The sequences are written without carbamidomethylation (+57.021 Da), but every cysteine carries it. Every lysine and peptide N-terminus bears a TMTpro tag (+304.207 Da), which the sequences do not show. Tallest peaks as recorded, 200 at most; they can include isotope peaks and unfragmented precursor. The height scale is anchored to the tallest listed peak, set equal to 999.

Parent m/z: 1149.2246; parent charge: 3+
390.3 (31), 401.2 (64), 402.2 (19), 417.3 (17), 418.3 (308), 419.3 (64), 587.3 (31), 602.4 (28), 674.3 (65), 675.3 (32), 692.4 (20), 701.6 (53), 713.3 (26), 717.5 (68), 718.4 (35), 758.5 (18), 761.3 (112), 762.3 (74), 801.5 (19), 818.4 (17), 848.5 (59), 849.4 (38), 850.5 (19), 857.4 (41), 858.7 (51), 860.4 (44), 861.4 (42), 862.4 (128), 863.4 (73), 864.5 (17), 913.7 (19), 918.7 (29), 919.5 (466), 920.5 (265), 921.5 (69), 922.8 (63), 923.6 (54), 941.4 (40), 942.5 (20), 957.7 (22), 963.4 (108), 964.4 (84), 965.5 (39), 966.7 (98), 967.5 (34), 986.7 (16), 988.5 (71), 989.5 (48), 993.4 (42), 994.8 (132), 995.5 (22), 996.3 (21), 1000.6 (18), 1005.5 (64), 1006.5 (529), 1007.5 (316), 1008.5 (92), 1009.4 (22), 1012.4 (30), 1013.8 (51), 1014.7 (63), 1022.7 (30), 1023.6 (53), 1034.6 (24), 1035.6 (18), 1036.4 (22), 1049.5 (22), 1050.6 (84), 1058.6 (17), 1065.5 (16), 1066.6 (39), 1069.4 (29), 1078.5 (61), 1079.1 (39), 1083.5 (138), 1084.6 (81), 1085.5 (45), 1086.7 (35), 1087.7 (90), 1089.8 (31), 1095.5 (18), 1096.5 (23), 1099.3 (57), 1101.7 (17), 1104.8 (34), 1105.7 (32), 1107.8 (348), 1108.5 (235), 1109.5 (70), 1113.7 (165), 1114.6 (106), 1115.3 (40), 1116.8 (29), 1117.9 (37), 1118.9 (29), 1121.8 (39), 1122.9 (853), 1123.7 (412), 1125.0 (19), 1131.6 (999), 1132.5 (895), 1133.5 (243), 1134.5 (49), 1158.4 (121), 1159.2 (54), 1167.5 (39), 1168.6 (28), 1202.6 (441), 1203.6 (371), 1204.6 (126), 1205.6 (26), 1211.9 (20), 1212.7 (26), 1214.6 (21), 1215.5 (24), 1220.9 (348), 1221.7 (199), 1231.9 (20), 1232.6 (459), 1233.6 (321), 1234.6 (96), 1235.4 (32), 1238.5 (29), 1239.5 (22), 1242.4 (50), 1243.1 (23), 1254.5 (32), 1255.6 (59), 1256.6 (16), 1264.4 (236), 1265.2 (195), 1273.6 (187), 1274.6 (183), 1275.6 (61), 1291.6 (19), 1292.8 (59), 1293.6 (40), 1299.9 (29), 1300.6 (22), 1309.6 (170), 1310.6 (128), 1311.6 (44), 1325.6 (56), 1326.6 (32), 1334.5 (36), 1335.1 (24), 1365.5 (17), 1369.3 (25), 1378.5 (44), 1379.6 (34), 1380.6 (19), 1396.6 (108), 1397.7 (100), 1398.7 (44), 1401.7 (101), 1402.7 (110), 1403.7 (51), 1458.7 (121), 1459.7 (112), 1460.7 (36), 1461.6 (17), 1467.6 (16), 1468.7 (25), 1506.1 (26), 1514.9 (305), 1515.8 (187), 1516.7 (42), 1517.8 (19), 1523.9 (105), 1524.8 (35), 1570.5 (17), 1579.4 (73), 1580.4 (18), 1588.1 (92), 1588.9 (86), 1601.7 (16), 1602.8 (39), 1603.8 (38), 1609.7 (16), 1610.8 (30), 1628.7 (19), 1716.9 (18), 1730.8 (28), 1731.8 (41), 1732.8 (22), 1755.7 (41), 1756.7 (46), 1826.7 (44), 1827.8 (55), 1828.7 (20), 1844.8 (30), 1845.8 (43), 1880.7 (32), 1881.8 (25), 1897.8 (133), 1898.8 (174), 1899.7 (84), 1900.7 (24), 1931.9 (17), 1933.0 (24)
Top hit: IPSDMASPEPEGSQNSLQAAPATTSSWEPR
Match confidence: 0.99
PTMs: only the fixed ones; Theoretical neutral mass: 3444.6428 Da; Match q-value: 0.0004; Protein match: Membrane-associated phosphatidylinositol transfer protein 1 (PITPNM1, O00562); Location: 632-661; Species: Homo sapiens; Order not fixed by the main ion series: P2-S3, P8-E9, P10-E11, G12-S13, P21-A22, P29-R30
Fragment assignments:
- a1, 390.3
- y3, 401.2
- y3 M+1, 402.2
- b1, 418.3
- b1 M+1, 419.3
- y4, 587.3
- b3, 602.4
- y5, 674.3
- y5 M+1, 675.3
- b4, 717.5
- b4 M+1, 718.4
- y6, 761.3
- b5, 848.5
- y7, 862.4
- y7 M+1, 863.4
- b6, 919.5
- b6 M+1, 920.5
- y8, 963.4
- y8 M+1, 964.4
- b16++, 966.7
- b7-H2O, 988.5
- b7-H2O M+1, 989.5
- y19++, 994.8
- b7, 1006.5
- b7 M+1, 1007.5
- y21++, 1107.8
- b19-H2O++, 1113.7
- b19++, 1122.9
- y10, 1131.6
- y10 M+1, 1132.5
- b20++, 1158.4
- y11, 1202.6
- y11 M+1, 1203.6
- b9-H2O, 1214.6
- y23++, 1220.9
- b9, 1232.6
- b9 M+1, 1233.6
- y24++, 1264.4
- y12, 1273.6
- y12 M+1, 1274.6
- y13, 1401.7
- y13 M+1, 1402.7
- b11, 1458.7
- b11 M+1, 1459.7
- y29++, 1514.9
- b28++, 1588.1
- b13, 1602.8
- b13 M+1, 1603.8
- b14, 1730.8
- b15, 1844.8
- b15 M+1, 1845.8
- b16, 1931.9
- b16 M+1, 1933.0

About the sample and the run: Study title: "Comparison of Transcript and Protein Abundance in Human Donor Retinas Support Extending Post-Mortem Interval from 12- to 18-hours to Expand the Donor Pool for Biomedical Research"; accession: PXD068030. The sample was sourced from Homo sapiens. Conditions of this sample: material: retina (macular punch inferior to fovea); mixed in multiplex: post-mortem interval 12 h and 18 h, 7 donors; fraction: high pH fraction 20% acetonitrile. The proteins were cleaved with trypsin. Tandem mass spectra were obtained on Orbitrap Eclipse by means of CID fragmentation. Low-resolution MS/MS; allow 0.5 m/z on fragment masses.